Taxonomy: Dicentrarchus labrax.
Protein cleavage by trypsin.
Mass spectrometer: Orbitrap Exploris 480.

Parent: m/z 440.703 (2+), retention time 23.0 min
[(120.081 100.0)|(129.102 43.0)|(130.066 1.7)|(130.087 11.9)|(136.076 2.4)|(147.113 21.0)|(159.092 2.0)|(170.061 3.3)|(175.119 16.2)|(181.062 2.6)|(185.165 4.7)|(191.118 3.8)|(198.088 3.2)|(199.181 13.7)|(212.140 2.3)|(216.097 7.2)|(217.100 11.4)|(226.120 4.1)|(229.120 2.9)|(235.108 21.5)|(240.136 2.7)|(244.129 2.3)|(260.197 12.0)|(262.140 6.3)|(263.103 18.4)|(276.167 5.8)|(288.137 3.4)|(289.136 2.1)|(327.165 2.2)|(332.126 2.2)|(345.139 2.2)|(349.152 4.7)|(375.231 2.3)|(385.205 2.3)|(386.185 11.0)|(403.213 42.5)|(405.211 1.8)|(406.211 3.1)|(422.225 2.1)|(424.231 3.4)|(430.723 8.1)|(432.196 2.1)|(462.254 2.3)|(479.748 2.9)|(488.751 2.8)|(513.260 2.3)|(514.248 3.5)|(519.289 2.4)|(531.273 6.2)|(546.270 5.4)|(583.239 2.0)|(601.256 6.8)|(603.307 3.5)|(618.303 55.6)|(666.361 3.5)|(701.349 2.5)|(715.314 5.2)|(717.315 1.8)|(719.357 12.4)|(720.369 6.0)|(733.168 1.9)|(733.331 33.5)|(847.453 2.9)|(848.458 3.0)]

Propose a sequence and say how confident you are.
FN[Deamidated]SQPMR
Assignment confidence: 0.99
Could also be: none in contention

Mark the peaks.
175.119 y(1) +R, 403.213 y(3) +PM, 531.273 y(4) +Q, 618.303 y(5) +S, 733.331 y(6) +N[Deamidated], 263.103 b(2) +FN[Deamidated], 289.136 y(2)-17, 385.205 y(3)-18, 386.185 y(3)-17, 513.260 y(4)-18, 514.248 y(4)-17, 715.314 y(6)-18, 332.126 b(3)-18, 235.108 a(2), 198.088 int SQ-18, 216.097 int SQ, 226.120 int QP, 120.081 imm F

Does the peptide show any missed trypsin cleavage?
Count: 0.

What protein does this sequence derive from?
Vitellogenin domain-containing protein (apobb.1, A0A8C4GX89), residues 1779 to 1785.